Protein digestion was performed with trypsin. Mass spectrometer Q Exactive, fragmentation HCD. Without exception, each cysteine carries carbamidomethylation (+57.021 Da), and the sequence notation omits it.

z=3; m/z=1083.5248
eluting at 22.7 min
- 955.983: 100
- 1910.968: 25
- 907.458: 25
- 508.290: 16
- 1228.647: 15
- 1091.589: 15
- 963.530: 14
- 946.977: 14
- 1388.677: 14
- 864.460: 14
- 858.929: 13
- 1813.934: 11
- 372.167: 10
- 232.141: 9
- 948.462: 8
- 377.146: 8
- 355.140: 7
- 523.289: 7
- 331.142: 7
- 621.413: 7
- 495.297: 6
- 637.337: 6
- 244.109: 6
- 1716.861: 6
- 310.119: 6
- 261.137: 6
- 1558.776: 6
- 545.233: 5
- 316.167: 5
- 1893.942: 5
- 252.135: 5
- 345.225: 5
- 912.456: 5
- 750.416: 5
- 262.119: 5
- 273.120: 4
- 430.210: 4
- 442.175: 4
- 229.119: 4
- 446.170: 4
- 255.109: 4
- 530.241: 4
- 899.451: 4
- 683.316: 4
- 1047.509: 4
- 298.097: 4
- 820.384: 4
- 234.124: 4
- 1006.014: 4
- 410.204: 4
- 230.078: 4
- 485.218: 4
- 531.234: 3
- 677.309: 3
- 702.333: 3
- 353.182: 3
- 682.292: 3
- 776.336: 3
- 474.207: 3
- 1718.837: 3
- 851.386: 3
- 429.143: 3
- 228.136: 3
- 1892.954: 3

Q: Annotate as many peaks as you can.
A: int(QV) = 228.136; int(DN) = 230.078; y(2) = 232.141; int(NF-CO) = 234.124; b(2) = 244.109; int(PPG) = 252.135; int(GQS-H2O) = 255.109; int(NF) = 262.119; int(GQS) = 273.120; int(CH) = 298.097; int(GIC) = 331.142; y(3) = 345.225; int(PPGT) = 353.182; b(3)-NH3 = 355.140; b(3) = 372.167; int(FDN) = 377.146; int(PPGTG) = 410.204; b(4)-NH3 = 442.175; y(4) = 508.290; int(PPGTGI) = 523.289; b(5) = 530.241; y(5) = 637.337; b(6) = 677.309; y(6) = 750.416; y(15) 2+ = 858.929; y(7) = 864.460; y(16) 2+ = 907.458; y(17)-H2O 2+ = 946.977; y(17) 2+ = 955.983; y(8) = 963.530; y(9) = 1091.589; y(10) = 1228.647; y(11) = 1388.677; y(13) = 1558.776; y(15) = 1716.861; y(17)-H2O = 1892.954; y(17)-NH3 = 1893.942; y(17) = 1910.968

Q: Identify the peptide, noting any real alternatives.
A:
#1 WGQSAFDNFSVVPPGTGICHQVNLEYLGR: 0.99

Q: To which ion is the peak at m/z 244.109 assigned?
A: The peak at m/z 244.109 comes from b(2), that is, the first 2 residues (WG), charge 1+.

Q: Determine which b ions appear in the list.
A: b2, b3, b5 and b6.

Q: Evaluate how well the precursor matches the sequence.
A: The expected m/z is 1083.5242, making the error +0.5 ppm.

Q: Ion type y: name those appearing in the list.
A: y2, y3, y4, y5, y6, y7, y8, y9, y10, y11, y13, y15, y16 and y17.